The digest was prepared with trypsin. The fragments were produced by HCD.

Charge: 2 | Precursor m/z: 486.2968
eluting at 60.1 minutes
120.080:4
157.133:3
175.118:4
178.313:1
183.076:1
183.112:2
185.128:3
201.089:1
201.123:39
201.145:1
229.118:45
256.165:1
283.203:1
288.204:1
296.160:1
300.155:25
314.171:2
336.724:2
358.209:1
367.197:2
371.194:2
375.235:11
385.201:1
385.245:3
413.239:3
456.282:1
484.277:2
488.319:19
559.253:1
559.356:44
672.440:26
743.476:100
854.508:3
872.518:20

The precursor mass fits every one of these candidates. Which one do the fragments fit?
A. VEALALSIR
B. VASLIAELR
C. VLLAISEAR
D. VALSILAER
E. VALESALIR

Choose A, VEALALSIR. For the b and y ions, the match counts are 13 for A, 3 for B, 2 for C, 2 for D and 5 for E.

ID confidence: 99%
Interpreted peaks: 157.13 int. AL-CO, 175.12 y1, 183.08 int. EA-H2O, 185.13 int. AL, 201.09 int. EA, 201.12 a2, 229.12 b2, 256.17 int. ALA, 288.20 y2, 296.16 int. EAL-H2O, 300.16 b3, 314.17 int. EAL, 336.72 y6++, 358.21 y3-NH3, 375.24 y3, 385.25 a4, 413.24 b4, 456.28 a5, 484.28 b5, 488.32 y4, 559.36 y5, 672.44 y6, 743.48 y7, 854.51 y8-H2O, 872.52 y8